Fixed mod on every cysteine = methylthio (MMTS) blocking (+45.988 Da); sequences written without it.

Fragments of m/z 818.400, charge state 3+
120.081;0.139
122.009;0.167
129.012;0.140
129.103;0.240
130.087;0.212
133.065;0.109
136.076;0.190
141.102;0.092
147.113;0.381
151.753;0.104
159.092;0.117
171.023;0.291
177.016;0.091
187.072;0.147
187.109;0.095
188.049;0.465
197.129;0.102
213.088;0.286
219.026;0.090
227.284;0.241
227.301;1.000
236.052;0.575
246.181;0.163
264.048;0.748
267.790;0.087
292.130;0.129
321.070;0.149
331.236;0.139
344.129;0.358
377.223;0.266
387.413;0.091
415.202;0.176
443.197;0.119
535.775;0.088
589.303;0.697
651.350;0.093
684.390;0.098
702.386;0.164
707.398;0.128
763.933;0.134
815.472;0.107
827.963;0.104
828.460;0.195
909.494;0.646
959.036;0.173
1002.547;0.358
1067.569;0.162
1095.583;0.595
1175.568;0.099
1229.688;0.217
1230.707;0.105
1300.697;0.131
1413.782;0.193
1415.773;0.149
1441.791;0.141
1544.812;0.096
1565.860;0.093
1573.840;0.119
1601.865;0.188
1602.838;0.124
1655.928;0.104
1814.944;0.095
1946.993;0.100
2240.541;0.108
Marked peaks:
y1-H2O	129.103
y1-NH3	130.087
immonium Y	136.076
y1	147.113
int(GE)	187.072
int(SV)	187.109
int(PD)	213.088
a2	236.052
y2	246.181
b2	264.048
int(YQ)	292.130
b3	321.070
int(PDM)	344.129
y3	377.223
int(PDMV)	443.197
y5	589.303
y6	702.386
y12++	707.398
y13++	763.933
y7	815.472
y14++	827.963
y14++ isotope	828.460
y15++	909.494
y16++	959.036
y17++	1002.547
y19++	1095.583
y11	1300.697
y12	1413.782
ID: NCGESVYQLIVDRDILPDMVK
ID confidence: 0.99
Intensity explained: 57%
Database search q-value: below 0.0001

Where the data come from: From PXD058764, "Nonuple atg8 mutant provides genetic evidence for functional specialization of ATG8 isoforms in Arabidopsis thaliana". Material from Arabidopsis thaliana was analysed. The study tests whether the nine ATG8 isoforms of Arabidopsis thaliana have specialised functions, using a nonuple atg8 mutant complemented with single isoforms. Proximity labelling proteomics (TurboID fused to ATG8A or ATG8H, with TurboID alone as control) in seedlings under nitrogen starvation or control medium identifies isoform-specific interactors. Recorded for this sample: strain: Col-0; material: seedlings, 7-day-old; extract: streptavidin pull-down of biotinylated proteins, on-bead trypsin digest. The proteins were cleaved with trypsin. Instrument and fragmentation method: Orbitrap Exploris 480, HCD.